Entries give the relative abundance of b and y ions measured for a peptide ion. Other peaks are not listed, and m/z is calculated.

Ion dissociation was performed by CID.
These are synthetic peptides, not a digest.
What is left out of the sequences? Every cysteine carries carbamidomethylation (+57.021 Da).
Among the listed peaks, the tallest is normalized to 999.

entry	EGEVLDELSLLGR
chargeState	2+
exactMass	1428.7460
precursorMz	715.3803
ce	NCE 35
mass | intensity | Ion
232.140 | 208 | y2
316.114 | 91 | b3
345.224 | 274 | y3
394.237 | 3 | y7++
415.182 | 65 | b4
451.751 | 3 | y8++
458.309 | 328 | y4
508.293 | 12 | y9++
528.266 | 133 | b5
545.341 | 604 | y5
557.827 | 22 | y10++
622.348 | 46 | y11++
643.293 | 85 | b6
650.859 | 13 | y12++
658.425 | 339 | y6
772.336 | 94 | b7
787.467 | 272 | y7
885.420 | 216 | b8
902.494 | 999 | y8
972.452 | 127 | b9
1015.578 | 689 | y9
1085.536 | 91 | b10
1114.647 | 185 | y10
1198.620 | 205 | b11
1243.689 | 9 | y11
1255.642 | 39 | b12
1300.711 | 7 | y12
END

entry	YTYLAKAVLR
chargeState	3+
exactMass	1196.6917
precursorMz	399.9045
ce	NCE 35
mass | intensity | Ion
175.119 | 10 | y1
194.139 | 3 | y3++
229.658 | 20 | y4++
265.118 | 153 | b2
288.203 | 46 | y2
293.705 | 26 | y5++
329.224 | 50 | y6++
370.703 | 16 | b6++
385.766 | 75 | y7++
387.271 | 27 | y3
428.182 | 8 | b3
455.755 | 3 | b8++
458.309 | 65 | y4
467.298 | 999 | y8++
512.297 | 19 | b9++
517.821 | 519 | y9++
541.266 | 14 | b4
586.404 | 10 | y5
612.303 | 12 | b5
657.441 | 10 | y6
740.398 | 5 | b6
770.525 | 2 | y7
811.435 | 2 | b7
910.503 | 1 | b8
END

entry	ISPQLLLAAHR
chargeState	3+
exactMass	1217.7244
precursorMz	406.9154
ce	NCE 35
mass | intensity | Ion
156.593 | 4 | y2++
175.119 | 9 | y1
192.111 | 4 | y3++
201.123 | 274 | b2
227.630 | 18 | y4++
298.176 | 1 | b3
312.178 | 14 | y2
340.714 | 999 | y6++
383.215 | 40 | y3
397.256 | 7 | y7++
426.235 | 3 | b4
454.252 | 48 | y4
461.285 | 12 | y8++
522.814 | 4 | b10++
539.319 | 17 | b5
553.327 | 254 | y10++
567.336 | 30 | y5
652.403 | 21 | b6
680.420 | 7 | y6
765.487 | 6 | b7
793.504 | 9 | y7
836.524 | 1 | b8
907.561 | 1 | b9
921.563 | 1 | y8
END

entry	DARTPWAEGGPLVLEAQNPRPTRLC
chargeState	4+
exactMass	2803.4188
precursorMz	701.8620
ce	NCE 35
mass | intensity | Ion
222.614 | 1 | b4++
268.150 | 2 | y6+++
271.140 | 1 | b5++
275.144 | 1 | y4++
292.133 | 3 | y2
300.501 | 2 | y7+++
323.671 | 1 | y5++
343.172 | 11 | b3
364.180 | 6 | b6++
381.201 | 2 | y9+++
399.698 | 23 | b7++
404.880 | 1 | y10+++
444.220 | 11 | b4
448.234 | 5 | y3
450.248 | 88 | y7++
485.589 | 12 | y12+++
492.730 | 14 | b9++
507.269 | 63 | y8++
518.612 | 18 | y13+++
521.241 | 58 | b10++
541.273 | 7 | b5
549.281 | 4 | y4
556.307 | 8 | y14+++
569.767 | 25 | b11++
571.298 | 81 | y9++
588.658 | 195 | y15+++
606.817 | 220 | y10++
626.309 | 133 | b12++
626.672 | 133 | y17+++
646.334 | 20 | y5
669.686 | 33 | y18+++
671.338 | 453 | y11++
675.844 | 260 | b13++
693.365 | 19 | y19+++
720.371 | 13 | b20+++
727.880 | 999 | y12++
732.386 | 208 | b14++
755.392 | 69 | y20+++
777.414 | 336 | y13++
786.405 | 7 | b22+++
787.743 | 34 | y21+++
796.907 | 118 | b15++
798.389 | 84 | b7
802.435 | 7 | y6
821.425 | 15 | y22+++
832.426 | 77 | b16++
833.956 | 58 | y14++
838.438 | 4 | b23+++
882.483 | 269 | y15++
896.455 | 74 | b17++
899.488 | 7 | y7
910.994 | 77 | y16++
927.432 | 52 | b8
939.504 | 263 | y17++
953.476 | 56 | b18++
984.453 | 31 | b9
1004.026 | 50 | y18++
1013.531 | 1 | y8
1039.544 | 18 | y19++
1041.475 | 131 | b10
1080.053 | 2 | b20++
1128.580 | 2 | b21++
1132.584 | 3 | y20++
1138.528 | 1 | b11
1141.589 | 1 | y9
1212.627 | 1 | y10
1231.634 | 1 | y22++
1251.612 | 9 | b12
1309.685 | 1 | y23++
1313.696 | 1 | b24++
1345.203 | 1 | y24++
1350.680 | 5 | b13
1463.764 | 1 | b14
1592.807 | 1 | b15
END